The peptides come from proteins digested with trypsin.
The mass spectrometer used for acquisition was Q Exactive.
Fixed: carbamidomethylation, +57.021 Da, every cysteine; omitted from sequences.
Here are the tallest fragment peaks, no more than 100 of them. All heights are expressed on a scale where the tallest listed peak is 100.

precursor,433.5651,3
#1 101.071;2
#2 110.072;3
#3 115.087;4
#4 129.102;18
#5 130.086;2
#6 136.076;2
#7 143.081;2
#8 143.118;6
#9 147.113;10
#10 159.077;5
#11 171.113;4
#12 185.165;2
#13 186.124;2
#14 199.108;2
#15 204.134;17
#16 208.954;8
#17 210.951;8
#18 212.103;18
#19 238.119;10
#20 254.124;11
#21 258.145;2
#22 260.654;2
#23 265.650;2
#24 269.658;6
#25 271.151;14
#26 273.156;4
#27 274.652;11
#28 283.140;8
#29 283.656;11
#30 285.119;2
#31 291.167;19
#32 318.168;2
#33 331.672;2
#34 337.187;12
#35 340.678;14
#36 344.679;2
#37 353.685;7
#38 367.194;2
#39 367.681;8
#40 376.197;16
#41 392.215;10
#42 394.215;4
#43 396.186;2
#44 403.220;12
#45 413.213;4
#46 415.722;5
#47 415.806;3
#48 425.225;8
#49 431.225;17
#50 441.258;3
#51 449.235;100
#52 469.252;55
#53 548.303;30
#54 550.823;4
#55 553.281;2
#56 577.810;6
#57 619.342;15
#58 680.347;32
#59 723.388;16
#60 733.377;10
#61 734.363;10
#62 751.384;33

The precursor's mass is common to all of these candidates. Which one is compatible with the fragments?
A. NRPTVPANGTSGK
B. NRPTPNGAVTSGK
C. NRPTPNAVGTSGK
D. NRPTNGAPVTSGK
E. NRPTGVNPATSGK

NRPTPNAVGTSGK, labeled C. In terms of matched b and y ions, the counts are 8 for A, 13 for B, 18 for C, 7 for D and 7 for E.

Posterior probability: 99%
Fragment assignments: {"129.10": "y1-H2O", "130.09": "y1-NH3", "143.12": "int. AV-CO", "147.11": "y1", "159.08": "int. GT", "171.11": "int. AV", "186.12": "y2-H2O", "199.11": "int. PT", "204.13": "y2", "212.10": "int. PN", "254.12": "b2-NH3", "258.15": "int. VGT", "265.65": "y6-H2O²⁺", "271.15": "b2", "273.16": "y3-H2O", "274.65": "y6²⁺", "283.14": "int. PNA", "283.66": "b5²⁺", "291.17": "y3", "331.67": "b6-H2O²⁺", "340.68": "b6²⁺", "367.19": "y8²⁺", "367.68": "b7-NH3²⁺", "376.20": "b7²⁺", "392.22": "y4", "415.72": "y9²⁺", "431.23": "y5-H2O", "441.26": "a4", "449.24": "y5", "469.25": "b4", "548.30": "y6", "619.34": "y7", "680.35": "b6", "723.39": "a7", "733.38": "y8", "734.36": "b7-NH3", "751.38": "b7"}